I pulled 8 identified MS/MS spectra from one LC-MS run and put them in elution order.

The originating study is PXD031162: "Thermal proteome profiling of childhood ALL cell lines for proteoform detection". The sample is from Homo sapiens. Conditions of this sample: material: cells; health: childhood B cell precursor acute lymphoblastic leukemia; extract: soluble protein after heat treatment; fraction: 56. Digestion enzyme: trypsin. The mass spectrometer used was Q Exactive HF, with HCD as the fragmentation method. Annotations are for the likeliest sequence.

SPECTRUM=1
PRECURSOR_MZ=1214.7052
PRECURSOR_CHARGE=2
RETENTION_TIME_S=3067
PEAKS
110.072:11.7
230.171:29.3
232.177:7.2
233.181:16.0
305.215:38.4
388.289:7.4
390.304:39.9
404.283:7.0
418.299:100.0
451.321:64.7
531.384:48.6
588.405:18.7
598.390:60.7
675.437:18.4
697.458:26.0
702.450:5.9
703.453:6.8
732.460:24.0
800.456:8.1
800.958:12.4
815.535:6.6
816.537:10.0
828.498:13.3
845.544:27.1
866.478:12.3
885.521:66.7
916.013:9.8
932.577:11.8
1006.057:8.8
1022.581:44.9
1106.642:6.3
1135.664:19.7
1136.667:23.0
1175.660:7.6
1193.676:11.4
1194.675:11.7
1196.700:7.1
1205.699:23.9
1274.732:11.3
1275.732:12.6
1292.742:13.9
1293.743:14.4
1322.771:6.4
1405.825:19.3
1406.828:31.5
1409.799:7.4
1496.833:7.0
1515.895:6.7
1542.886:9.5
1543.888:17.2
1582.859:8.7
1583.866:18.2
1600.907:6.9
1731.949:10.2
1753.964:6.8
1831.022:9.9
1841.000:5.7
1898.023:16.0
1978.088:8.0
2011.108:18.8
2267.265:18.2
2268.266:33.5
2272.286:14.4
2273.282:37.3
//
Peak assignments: y1 +K(+304.21) 451.32 | y2 +F 598.39 | y3 +V 697.46 | y4 +M 828.50 | y5 +G 885.52 | y6 +H 1022.58 | y7 +L 1135.66 | y12 1582.86 | b1 +(+304.21)-I 418.30 | b2 +L 531.38 | b3 +G 588.41 | b4 +S 675.44 | b5 +G 732.46 | b6 +I 845.54 | b7 +S 932.58 | b9 +SS 1106.64 | b10 +S 1193.68 | b11 +V 1292.74 | b12 +L 1405.83 | b13 +H 1542.89 | b14++ +G 800.46 | b10-H2O 1175.66 | b11-H2O 1274.73 | a1 390.30 | precursor-NH3++ 1205.70 | immonium H 110.07 | intact tag 305.22 | b14++ isotope 800.96 | y7 isotope 1136.67 | b10 isotope 1194.68 | b11-H2O isotope 1275.73 | b11 isotope 1293.74 | b12 isotope 1406.83 | b13 isotope 1543.89 | y12 isotope 1583.87
Rank 1: (+304.21)-ILGSGISSSSVLHGMVFK(+304.21) picked at isotope +1
Assignment confidence: secure
Other contenders: none
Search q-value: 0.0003
Measured neutral mass: 2427.396 Da (M+1 peak)

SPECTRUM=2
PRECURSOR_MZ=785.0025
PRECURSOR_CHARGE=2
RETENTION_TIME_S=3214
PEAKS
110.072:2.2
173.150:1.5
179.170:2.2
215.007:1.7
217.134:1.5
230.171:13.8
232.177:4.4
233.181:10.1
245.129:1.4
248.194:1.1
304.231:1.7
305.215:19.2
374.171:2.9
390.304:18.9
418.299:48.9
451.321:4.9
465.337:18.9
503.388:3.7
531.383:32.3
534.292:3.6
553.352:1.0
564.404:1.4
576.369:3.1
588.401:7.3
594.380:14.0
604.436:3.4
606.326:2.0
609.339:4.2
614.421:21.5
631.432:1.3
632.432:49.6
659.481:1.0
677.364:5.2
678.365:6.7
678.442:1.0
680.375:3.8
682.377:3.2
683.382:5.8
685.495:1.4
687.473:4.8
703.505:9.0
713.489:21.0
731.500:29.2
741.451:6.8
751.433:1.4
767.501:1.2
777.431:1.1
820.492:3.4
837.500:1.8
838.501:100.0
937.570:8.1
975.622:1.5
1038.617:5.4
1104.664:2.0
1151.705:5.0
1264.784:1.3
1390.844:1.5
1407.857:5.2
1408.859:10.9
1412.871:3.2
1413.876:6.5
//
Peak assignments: y1 +K(+304.21) 451.32 | y2 +E(+14.02) 594.38 | y3 +F 741.45 | y4 +P 838.50 | y5 +V 937.57 | y6 +T 1038.62 | y7 +L 1151.71 | b1 +(+304.21)-L 418.30 | b2 +L 531.38 | b3 +T 632.43 | b4 +V 731.50 | b6 +PF 975.62 | y2-H2O 576.37 | y4-H2O 820.49 | b3-H2O 614.42 | b4-H2O 713.49 | a1 390.30 | a2 503.39 | a3 604.44 | a4 703.51 | internal PF-CO 217.13 | internal PF 245.13 | intact tag 305.22
Rank 1: (+304.21)-LLTVPFE(+14.02)K(+304.21)
Assignment confidence: probable
Other contenders: none
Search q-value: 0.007
Measured neutral mass: 1567.990 Da

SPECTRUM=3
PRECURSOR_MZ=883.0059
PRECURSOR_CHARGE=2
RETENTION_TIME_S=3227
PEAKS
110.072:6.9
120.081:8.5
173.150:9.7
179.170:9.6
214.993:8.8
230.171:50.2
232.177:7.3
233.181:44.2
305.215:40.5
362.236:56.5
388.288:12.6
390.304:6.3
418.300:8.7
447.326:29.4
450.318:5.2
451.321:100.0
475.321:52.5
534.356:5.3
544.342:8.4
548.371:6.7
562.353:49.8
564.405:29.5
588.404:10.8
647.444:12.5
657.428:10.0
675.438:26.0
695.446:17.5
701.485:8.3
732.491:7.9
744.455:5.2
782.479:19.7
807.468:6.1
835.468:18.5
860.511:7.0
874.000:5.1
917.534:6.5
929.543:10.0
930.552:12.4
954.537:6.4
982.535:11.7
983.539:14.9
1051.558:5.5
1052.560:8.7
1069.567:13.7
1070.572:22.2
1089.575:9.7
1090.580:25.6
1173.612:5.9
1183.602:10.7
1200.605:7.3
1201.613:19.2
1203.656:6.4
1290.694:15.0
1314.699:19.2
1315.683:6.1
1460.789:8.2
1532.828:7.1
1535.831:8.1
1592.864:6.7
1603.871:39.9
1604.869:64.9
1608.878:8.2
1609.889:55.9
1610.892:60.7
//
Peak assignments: y1 +K(+304.21) 451.32 | y2 +L 564.41 | y3 +M 695.45 | y4 +S 782.48 | y5 +F 929.54 | y6 +C(+57.02) 1089.58 | b1 +(+304.21)-G 362.24 | b2 +I 475.32 | b3 +S 562.35 | b4 +I 675.44 | b5 +C(+57.02) 835.47 | b6 +F 982.54 | b7 +S 1069.57 | b8 +M 1200.61 | b3-H2O 544.34 | b4-H2O 657.43 | b7-H2O 1051.56 | a2 447.33 | a3 534.36 | a4 647.44 | a5 807.47 | a6 954.54 | precursor-NH3++ 874.00 | immonium F 120.08 | intact tag 305.22 | y5 isotope 930.55 | b6 isotope 983.54 | b7-H2O isotope 1052.56 | b7 isotope 1070.57 | y6 isotope 1090.58 | b8 isotope 1201.61
Rank 1: (+304.21)-GISIC(+57.02)FSMLK(+304.21) picked at isotope +1
Assignment confidence: secure
Other contenders: none
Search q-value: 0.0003
Measured neutral mass: 1763.997 Da (M+1 peak)

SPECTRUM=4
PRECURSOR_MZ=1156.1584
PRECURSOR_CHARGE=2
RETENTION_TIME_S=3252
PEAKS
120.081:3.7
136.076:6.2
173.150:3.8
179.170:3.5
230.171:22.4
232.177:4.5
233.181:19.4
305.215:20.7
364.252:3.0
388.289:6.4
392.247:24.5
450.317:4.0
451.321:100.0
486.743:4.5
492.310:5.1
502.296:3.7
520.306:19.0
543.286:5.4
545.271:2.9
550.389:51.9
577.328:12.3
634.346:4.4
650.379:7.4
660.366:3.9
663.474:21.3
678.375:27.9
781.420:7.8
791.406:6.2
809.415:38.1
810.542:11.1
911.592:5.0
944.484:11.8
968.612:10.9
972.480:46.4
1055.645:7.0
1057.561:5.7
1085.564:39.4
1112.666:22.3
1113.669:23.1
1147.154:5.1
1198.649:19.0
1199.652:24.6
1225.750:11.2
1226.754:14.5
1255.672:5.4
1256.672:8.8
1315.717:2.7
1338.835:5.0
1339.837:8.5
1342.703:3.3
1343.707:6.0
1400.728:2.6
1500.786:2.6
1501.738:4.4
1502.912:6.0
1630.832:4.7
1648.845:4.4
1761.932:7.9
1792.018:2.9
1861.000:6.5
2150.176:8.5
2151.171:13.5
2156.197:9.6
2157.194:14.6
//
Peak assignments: y1 +K(+304.21) 451.32 | y2 +V 550.39 | y3 +I 663.47 | y4 +F 810.54 | y5 +T 911.59 | y6 +G 968.61 | y7 +S 1055.65 | y8 +G 1112.67 | y9 +L 1225.75 | y10 +L 1338.84 | b1 +(+304.21)-S 392.25 | b2 +Q 520.31 | b3 +G 577.33 | b4 +T 678.38 | b5 +M 809.42 | b6 +Y 972.48 | b7 +L 1085.56 | b8 +L 1198.65 | b9 +G 1255.67 | b10 +S 1342.70 | b2-H2O 502.30 | b4-H2O 660.37 | b5-H2O 791.41 | a1 364.25 | a2 492.31 | a4 650.38 | a5 781.42 | a6 944.48 | precursor-NH3++ 1147.15 | immonium F 120.08 | immonium Y 136.08 | intact tag 305.22 | y8 isotope 1113.67 | b8 isotope 1199.65 | y9 isotope 1226.75 | b9 isotope 1256.67 | y10 isotope 1339.84 | b10 isotope 1343.71
Rank 1: (+304.21)-SQGTMYLLGSGTFIVK(+304.21) picked at isotope +1
Assignment confidence: secure
Other contenders: none
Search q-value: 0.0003
Measured neutral mass: 2310.302 Da (M+1 peak)

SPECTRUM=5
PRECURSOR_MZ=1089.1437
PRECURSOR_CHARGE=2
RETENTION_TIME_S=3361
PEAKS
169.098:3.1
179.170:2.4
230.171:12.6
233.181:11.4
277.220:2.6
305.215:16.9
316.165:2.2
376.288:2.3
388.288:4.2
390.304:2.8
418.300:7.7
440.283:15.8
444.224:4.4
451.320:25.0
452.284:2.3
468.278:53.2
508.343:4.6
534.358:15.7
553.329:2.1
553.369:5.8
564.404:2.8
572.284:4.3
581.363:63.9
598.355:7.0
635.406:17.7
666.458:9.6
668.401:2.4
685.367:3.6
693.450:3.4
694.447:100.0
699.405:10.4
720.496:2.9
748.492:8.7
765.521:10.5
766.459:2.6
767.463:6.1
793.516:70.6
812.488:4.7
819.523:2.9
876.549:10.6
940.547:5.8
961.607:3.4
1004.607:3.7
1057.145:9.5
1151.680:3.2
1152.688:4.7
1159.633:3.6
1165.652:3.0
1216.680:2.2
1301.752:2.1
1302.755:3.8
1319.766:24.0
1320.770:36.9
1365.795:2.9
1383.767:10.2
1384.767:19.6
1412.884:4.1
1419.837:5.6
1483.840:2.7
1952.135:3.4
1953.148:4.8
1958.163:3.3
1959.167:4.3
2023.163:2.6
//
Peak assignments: y1 +K(+304.21) 451.32 | y2 +M(+15.99) 598.36 | y3 +T 699.41 | y4 +L 812.49 | y6 +GA 940.55 | y10 1383.77 | b1 +(+304.21)-Y 468.28 | b2 +L 581.36 | b3 +L 694.45 | b4 +V 793.52 | b6 +PA 961.61 | y2-CH4SO 534.36 | y3-CH4SO 635.41 | y4-CH4SO 748.49 | y5-CH4SO 819.52 | y6-CH4SO 876.55 | y7-CH4SO 1004.61 | y8-CH4SO 1151.68 | y10-CH4SO 1319.77 | a1 440.28 | a2 553.37 | a3 666.46 | a4 765.52 | internal PA 169.10 | internal PAF 316.17 | internal PAFQ 444.22 | internal PAFQGA 572.28 | intact tag 305.22 | y8-CH4SO isotope 1152.69 | y10-CH4SO isotope 1320.77 | y10 isotope 1384.77
Rank 1: (+304.21)-YLLVPAFQGALTM(+15.99)K(+304.21) picked at isotope +1
Assignment confidence: secure
Other contenders: none
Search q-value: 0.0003
Measured neutral mass: 2176.273 Da (M+1 peak)

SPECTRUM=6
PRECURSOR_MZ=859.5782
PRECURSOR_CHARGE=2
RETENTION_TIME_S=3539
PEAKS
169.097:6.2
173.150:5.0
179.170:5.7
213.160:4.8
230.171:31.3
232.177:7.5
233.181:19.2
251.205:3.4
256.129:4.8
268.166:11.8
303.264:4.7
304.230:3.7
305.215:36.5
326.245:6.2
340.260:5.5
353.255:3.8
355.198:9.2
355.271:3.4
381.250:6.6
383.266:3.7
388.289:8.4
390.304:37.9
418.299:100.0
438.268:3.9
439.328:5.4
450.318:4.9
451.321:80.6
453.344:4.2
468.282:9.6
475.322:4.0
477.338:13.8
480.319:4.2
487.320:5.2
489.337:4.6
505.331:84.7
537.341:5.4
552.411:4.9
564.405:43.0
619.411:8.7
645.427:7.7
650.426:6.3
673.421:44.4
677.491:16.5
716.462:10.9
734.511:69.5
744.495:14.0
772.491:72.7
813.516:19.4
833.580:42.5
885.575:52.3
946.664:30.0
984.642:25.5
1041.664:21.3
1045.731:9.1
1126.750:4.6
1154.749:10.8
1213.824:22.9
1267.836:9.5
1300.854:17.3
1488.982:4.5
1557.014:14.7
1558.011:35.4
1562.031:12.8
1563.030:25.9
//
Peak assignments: y1 +K(+304.21) 451.32 | y2 +L 564.41 | y3 +L 677.49 | y4 +G 734.51 | y5 +V 833.58 | y6 +I 946.66 | y7 +V 1045.73 | y9 +PA 1213.82 | y10 +S 1300.85 | b1 +(+304.21)-L 418.30 | b2 +S 505.33 | b4 +PA 673.42 | b5 +V 772.49 | b6 +I 885.58 | b7 +V 984.64 | b8 +G 1041.66 | b9 +L 1154.75 | b10 +L 1267.84 | b2-H2O 487.32 | a1 390.30 | a2 477.34 | a4 645.43 | a5 744.50 | a9 1126.75 | internal PA 169.10 | internal VI 213.16 | internal SPA 256.13 | internal PAV 268.17 | internal SPAV 355.20 | internal PAVI 381.25 | internal AVIV 383.27 | internal PAVIV 480.32 | internal PAVIVG 537.34 | intact tag 305.22
Rank 1: (+304.21)-LSPAVIVGLLK(+304.21)
Assignment confidence: secure
Other contenders: none
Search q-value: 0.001
Measured neutral mass: 1717.142 Da

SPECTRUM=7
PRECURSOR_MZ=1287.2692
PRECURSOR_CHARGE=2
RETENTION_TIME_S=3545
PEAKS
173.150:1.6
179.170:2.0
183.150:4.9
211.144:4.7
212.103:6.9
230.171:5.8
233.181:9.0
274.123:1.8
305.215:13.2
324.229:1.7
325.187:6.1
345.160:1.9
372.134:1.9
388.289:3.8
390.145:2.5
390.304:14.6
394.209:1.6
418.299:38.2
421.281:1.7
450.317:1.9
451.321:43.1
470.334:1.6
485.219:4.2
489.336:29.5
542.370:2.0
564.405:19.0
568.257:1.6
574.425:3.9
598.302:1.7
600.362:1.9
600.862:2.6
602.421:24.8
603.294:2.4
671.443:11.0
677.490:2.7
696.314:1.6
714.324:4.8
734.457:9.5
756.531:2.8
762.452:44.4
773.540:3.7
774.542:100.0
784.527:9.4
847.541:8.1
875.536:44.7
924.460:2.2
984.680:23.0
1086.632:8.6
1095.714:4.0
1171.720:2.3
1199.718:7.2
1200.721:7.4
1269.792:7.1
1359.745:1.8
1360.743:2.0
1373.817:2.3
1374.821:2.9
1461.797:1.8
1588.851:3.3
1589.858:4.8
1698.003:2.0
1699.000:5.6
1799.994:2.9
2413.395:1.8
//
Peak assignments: y1 +K(+304.21) 451.32 | y2 +L 564.41 | y3 +L 677.49 | y4 +P 774.54 | y6 +PI 984.68 | y9 +C(+57.02)TQ 1373.82 | y12 +PNI 1698.00 | b1 +(+304.21)-I 418.30 | b2 +A 489.34 | b3 +L 602.42 | b4 +C(+57.02) 762.45 | b5 +L 875.54 | b7 +PN 1086.63 | b8 +I 1199.72 | b9 +C(+57.02) 1359.75 | b11 +TQ 1588.85 | y4-H2O 756.53 | y7-NH3 1095.71 | a1 390.30 | a3 574.43 | a4 734.46 | a5 847.54 | a8 1171.72 | internal LP-CO 183.15 | internal LP 211.14 | internal PN 212.10 | internal LC(+57.02) 274.12 | internal IPL 324.23 | internal LPN 325.19 | internal ALC(+57.02) 345.16 | internal C(+57.02)TQ-H2O 372.13 | internal C(+57.02)TQ 390.15 | internal PIPL 421.28 | internal C(+57.02)LPN 485.22 | internal PNIC(+57.02)TQ 714.32 | intact tag 305.22 | b8 isotope 1200.72 | b9 isotope 1360.74 | y9 isotope 1374.82 | b11 isotope 1589.86 | y12 isotope 1699.00
Rank 1: (+304.21)-IALC(+57.02)LPNIC(+57.02)TQPIPLLK(+304.21) picked at isotope +1
Assignment confidence: secure
Other contenders: none
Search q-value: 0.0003
Measured neutral mass: 2572.524 Da (M+1 peak)

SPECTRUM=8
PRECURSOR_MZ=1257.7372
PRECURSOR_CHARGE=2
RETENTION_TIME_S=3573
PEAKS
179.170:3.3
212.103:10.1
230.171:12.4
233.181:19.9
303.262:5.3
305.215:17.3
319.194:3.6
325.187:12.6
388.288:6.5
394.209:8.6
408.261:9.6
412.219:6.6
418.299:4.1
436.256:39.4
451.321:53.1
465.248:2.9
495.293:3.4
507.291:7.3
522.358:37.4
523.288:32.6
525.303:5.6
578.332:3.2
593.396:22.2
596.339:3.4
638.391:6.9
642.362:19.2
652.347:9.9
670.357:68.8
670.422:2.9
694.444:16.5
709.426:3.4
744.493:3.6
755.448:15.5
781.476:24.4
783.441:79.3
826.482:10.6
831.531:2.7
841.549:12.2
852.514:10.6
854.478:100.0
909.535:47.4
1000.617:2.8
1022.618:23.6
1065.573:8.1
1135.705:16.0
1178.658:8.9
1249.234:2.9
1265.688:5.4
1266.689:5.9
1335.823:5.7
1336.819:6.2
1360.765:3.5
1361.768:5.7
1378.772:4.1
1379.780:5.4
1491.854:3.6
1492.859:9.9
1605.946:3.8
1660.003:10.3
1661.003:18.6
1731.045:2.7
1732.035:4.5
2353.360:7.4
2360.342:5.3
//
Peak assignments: y1 +K(+304.21) 451.32 | y2 +A 522.36 | y3 +A 593.40 | y4 +T 694.44 | y5 +S 781.48 | y6 +A 852.51 | y7 +G 909.54 | y8 +I 1022.62 | y9 +I 1135.71 | y11 +SI 1335.82 | y14 +PNL 1660.00 | y15 +A 1731.05 | b1 +(+304.21)-M 436.26 | b2 +S 523.29 | b3 +F 670.36 | b4 +I 783.44 | b5 +A 854.48 | b7 +PN 1065.57 | b8 +L 1178.66 | b9 +S 1265.69 | b10 +I 1378.77 | b11 +I 1491.85 | b3-H2O 652.35 | b10-H2O 1360.77 | a1 408.26 | a2 495.29 | a3 642.36 | a4 755.45 | a5 826.48 | internal PN 212.10 | internal PNL 325.19 | internal PNLS 412.22 | internal PNLSI 525.30 | internal PNLSII 638.39 | intact tag 305.22 | b9 isotope 1266.69 | y11 isotope 1336.82 | b10-H2O isotope 1361.77 | b10 isotope 1379.78 | b11 isotope 1492.86 | y14 isotope 1661.00 | y15 isotope 1732.04
Rank 1: (+304.21)-MSFIAPNLSIIIGASTAAK(+304.21) picked at isotope +1
Assignment confidence: secure
Other contenders: none
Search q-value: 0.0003
Measured neutral mass: 2513.460 Da (M+1 peak)